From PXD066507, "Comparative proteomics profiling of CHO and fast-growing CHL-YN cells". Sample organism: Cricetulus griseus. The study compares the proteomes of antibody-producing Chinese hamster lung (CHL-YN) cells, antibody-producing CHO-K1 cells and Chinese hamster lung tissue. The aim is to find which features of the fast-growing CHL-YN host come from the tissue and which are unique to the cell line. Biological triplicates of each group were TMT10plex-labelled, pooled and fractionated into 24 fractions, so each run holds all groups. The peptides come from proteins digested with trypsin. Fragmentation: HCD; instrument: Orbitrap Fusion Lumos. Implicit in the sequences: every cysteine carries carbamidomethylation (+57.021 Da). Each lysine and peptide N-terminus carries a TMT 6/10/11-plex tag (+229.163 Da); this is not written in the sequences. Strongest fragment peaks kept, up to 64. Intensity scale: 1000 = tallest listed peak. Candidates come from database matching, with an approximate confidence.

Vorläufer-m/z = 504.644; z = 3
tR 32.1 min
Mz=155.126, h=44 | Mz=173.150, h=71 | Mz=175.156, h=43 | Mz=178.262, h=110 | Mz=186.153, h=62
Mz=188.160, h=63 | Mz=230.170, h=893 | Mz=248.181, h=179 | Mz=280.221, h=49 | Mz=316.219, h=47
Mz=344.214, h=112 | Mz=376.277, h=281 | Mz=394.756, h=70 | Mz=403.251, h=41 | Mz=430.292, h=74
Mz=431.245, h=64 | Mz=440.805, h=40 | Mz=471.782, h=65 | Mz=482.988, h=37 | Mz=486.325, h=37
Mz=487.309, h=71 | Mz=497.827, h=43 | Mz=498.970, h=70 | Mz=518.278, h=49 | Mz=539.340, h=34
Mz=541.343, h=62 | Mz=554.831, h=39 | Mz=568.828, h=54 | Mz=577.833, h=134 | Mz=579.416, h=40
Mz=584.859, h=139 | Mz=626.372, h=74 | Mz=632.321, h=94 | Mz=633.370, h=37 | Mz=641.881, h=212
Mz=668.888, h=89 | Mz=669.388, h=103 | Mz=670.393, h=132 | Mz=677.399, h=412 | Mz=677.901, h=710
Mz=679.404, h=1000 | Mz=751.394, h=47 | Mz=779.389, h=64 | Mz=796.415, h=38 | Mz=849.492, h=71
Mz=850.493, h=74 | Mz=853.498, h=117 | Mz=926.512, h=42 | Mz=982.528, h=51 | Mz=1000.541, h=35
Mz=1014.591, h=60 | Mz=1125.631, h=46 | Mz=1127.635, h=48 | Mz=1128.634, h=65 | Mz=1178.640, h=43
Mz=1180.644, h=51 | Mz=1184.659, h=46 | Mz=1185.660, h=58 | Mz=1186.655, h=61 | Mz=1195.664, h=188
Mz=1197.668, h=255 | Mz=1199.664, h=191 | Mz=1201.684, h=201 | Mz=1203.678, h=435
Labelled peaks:
ion	m/z
y1	376.277
y3(2+)	440.805
y4(2+)	497.827
y5(2+)	541.343
y6(2+)	584.859
b1	344.214
b2	431.245
b3	518.278
b4	632.321
b5	779.389
b6(2+)	568.828
a1	316.219
a2	403.251
a5	751.394
precursor-17(3+)	498.970
tag ion	230.170
Candidate sequences:
  NSSNFKK 90%
Molecular formula: C59[13C]12H117N14[15N]3O18
Calculated mass: 1510.9076 Da
Matched intensity: 25%
Neutral mass: 1510.910 Da